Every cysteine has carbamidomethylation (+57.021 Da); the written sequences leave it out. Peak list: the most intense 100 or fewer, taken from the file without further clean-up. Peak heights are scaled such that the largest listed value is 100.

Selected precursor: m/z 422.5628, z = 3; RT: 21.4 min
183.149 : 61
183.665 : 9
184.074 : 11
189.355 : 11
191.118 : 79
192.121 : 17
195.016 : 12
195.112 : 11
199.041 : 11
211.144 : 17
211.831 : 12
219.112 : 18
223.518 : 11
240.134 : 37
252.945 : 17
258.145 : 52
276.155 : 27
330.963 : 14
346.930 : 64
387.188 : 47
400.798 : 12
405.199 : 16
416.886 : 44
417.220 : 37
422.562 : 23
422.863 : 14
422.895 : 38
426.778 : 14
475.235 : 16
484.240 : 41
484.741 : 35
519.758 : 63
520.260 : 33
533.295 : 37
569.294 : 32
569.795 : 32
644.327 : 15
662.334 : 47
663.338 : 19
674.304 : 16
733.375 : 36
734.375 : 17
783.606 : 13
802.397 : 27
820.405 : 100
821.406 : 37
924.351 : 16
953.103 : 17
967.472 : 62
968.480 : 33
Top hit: KVAFSAEKEEK (very strong)
Elemental formula: C56H92N14O19; Explained intensity: 68%; Bond coverage: 8 of 10; Source protein: Putative VAMP-associated protein (CTHT_0063680, G0SEG6); Residues: 233-243; Organism: Chaetomium thermophilum; Order not fixed by the main ion series: S5-A6, E10-K11
Peak labels:
191.118	AF-CO internal
192.121	AF-CO internal 13C
211.144	b2-NH3
219.112	AF internal
258.145	y2-H2O
276.155	y2
387.188	y3-H2O
405.199	y3
416.886	precursor-NH3^3
417.220	precursor-NH3^3 13C
422.562	precursor^3
475.235	y8-H2O^2
484.240	y8^2
484.741	y8^2 13C
519.758	y9^2
520.260	y9^2 13C
533.295	y4
569.294	y10^2
569.795	y10^2 13C
644.327	y5-H2O
662.334	y5
663.338	y5 13C
802.397	y7-H2O
820.405	y7
821.406	y7 13C
967.472	y8
968.480	y8 13C

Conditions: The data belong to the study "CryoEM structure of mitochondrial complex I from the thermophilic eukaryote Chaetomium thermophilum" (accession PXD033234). This sample is of Thermochaetoides thermophila origin. Recorded for this sample: material: purified mitochondrial complex I. Digest: trypsin. Run on Orbitrap Fusion Lumos, fragmented with HCD.